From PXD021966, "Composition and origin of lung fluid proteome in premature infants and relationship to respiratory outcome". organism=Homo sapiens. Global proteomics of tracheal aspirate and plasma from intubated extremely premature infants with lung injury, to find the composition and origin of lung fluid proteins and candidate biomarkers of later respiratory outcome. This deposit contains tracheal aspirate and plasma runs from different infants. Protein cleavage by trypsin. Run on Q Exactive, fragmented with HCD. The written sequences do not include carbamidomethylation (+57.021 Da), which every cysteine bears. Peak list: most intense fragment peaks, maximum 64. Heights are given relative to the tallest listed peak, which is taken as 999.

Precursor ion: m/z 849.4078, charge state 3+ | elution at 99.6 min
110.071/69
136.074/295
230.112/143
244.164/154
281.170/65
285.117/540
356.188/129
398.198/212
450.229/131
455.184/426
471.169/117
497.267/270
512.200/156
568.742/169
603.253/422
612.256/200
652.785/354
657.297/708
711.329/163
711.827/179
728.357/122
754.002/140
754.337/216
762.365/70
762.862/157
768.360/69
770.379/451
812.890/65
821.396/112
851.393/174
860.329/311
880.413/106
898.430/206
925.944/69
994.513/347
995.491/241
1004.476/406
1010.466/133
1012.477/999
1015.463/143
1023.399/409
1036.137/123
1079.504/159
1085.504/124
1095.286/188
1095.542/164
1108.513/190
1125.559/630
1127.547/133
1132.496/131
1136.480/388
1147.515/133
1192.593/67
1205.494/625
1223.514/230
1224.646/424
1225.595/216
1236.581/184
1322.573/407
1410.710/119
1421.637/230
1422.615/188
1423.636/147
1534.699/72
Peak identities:
110.071: imm H
136.074: imm Y
285.117: y2
356.188: internal LNQ
398.198: y3
497.267: y4
512.200: b8++
568.742: b9++
603.253: b10-H2O++
612.256: b10++
652.785: b11-H2O++
657.297: y5
711.329: b12++
711.827: b12++ iso1
770.379: y6
860.329: b7
880.413: b15-NH3++
898.430: y7
1012.477: y8
1023.399: b8
1125.559: y9
1136.480: b9
1205.494: b10-H2O
1223.514: b10
1322.573: b11
1410.710: y12
1421.637: b12
ID: RMPCAEDYLSVVLNQLCVLHE 99%
Mass error: -4.4 ppm
Bonds covered: 13 of 20
From protein: Albumin (ALB, P02768)
Position in protein: 469-489
Taxon: Homo sapiens
Peptide ends: one end was not made by the enzyme
Order taken from the database: R1-D7, H20-E21